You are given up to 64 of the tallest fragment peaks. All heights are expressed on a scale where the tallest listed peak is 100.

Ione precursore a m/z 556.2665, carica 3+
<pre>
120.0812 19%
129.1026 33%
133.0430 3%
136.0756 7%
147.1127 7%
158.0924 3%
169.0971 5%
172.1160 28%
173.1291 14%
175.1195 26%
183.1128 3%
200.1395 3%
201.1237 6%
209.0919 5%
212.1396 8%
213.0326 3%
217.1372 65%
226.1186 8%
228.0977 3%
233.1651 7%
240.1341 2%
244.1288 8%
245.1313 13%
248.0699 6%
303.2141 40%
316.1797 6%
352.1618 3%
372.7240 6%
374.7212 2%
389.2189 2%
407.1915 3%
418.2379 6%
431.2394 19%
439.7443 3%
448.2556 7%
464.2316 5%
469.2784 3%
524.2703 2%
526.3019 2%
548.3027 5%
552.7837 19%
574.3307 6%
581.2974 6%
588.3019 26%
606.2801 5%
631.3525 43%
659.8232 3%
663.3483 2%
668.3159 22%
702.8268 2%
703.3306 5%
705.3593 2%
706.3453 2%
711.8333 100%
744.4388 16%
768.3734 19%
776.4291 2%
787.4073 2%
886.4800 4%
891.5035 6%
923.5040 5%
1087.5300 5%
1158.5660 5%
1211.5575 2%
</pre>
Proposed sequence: MLSC[Carbamidomethyl]AGADRLQTGMR [99%]
Formula: C65H115N23O22S3
Theoretical neutral mass: 1665.7749 Da
Precursor error: +1.7 ppm
Explained intensity: 51%
Backbone bonds with an ion: 9 of 14
Precursor neutral mass: 1665.778 Da
Order taken from the database: A7-D8, R9-Q11, T12-M14
Identified fragments: [(711.8333, "y13^2"), (217.1372, "a2"), (588.3019, "y11^2"), (175.1195, "y1"), (668.3159, "y12^2"), (552.7837, "y10^2"), (431.2394, "y7^2"), (768.3734, "y14^2"), (173.1291, "int. LS-CO"), (245.1313, "b2"), (201.1237, "int. LS"), (248.0699, "int. SC[Carbamidomethyl]"), (1087.5300, "y10-NH3"), (1158.5660, "y11-NH3"), (464.2316, "y4"), (183.1128, "int. LS-H2O"), (133.0430, "immonium C(cam)"), (158.0924, "y1-NH3"), (524.2703, "y9^2"), (702.8268, "y13-H2O^2")]

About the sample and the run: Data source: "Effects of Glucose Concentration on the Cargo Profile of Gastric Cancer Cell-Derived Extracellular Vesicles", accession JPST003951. The biological source of the sample is Mus musculus. Sample conditions: strain: GAN-KP gastric cancer cells; material: extracellular vesicles from conditioned medium. Protease for the digest: trypsin. The instrument was Q Exactive.